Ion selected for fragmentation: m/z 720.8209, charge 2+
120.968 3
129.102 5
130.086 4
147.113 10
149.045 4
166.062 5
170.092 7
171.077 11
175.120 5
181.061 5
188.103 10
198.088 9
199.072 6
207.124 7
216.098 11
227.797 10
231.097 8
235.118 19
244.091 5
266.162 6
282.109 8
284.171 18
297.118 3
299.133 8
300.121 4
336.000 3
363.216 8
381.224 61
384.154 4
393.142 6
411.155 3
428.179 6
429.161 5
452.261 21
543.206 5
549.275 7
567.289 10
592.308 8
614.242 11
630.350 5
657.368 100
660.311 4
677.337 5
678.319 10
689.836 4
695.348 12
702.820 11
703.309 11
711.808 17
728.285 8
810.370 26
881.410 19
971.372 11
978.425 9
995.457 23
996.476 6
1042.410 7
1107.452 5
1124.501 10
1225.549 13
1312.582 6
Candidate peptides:
1. QSTENADQDAPHK (confident)
Mass error: -0.3 ppm | Intensity explained: 66%
Peak identities: 129.102 y1-H2O, 130.086 y1-NH3, 147.113 y1, 188.103 a2, 198.088 b2-H2O, 199.072 b2-NH3, 207.124 int(PH-CO), 216.098 b2, 231.097 int(TE), 235.118 int(PH), 244.091 int(EN), 266.162 y2-H2O, 284.171 y2, 299.133 b3-H2O, 300.121 b3-NH3, 363.216 y3-H2O, 381.224 y3, 428.179 b4-H2O, 429.161 b4-NH3, 452.261 y4, 543.206 b5-NH3, 549.275 y5-H2O, 567.289 y5, 614.242 b6-NH3, 677.337 y6-H2O, 678.319 y6-NH3, 695.348 y6, 711.808 parent-H2O^2, 728.285 b7-H2O, 810.370 y7, 881.410 y8, 971.372 b9-H2O, 978.425 y9-NH3, 995.457 y9, 1042.410 b10-H2O, 1124.501 y10, 1225.549 y11, 1312.582 y12

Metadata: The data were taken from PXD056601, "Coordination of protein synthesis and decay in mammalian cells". Species of origin: Mus musculus. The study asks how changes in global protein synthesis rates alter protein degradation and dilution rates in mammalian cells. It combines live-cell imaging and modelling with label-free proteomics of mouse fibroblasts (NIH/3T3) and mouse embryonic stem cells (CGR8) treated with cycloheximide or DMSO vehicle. Digestion: trypsin. Tandem mass spectra were obtained on Orbitrap Exploris 480 by means of HCD fragmentation.